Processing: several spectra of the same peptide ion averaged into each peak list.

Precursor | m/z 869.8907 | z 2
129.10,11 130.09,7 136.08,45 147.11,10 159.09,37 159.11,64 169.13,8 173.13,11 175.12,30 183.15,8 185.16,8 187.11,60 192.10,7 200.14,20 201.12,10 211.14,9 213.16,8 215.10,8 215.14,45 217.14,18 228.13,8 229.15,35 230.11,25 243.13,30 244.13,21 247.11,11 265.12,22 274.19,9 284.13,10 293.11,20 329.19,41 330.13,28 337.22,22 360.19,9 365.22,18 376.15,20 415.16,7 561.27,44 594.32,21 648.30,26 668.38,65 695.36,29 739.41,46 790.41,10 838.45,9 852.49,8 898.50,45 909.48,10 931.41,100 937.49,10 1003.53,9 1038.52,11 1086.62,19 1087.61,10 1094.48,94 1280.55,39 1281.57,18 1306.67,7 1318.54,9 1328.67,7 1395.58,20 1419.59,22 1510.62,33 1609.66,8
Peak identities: 175.12 [y1+ +R] | 329.19 [y3+ +GP] | 668.38 [y6+ +PLE] | 739.41 [y7+ +A] | 187.11 [b2+ +SV] | 159.11 [a2+] | 284.13 [internal EGP] | 330.13 [internal VDD] | 136.08 [imm. Y] | 159.09 [imm. W]
Matches:
* SVVDDWYC[Dioxidation]APLEGPR (confidence 0.50)
* SVVDDW[Dioxidation]YCAPLEGPR (confidence 0.40)
The peaks do not settle the modification site.
From protein: Dihydrofolate synthase/folylpolyglutamate synthase (folC, P08192)
Position in protein: 347-361
Taxon: Escherichia coli

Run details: This sample is of Escherichia coli origin. The fragments were produced by HCD.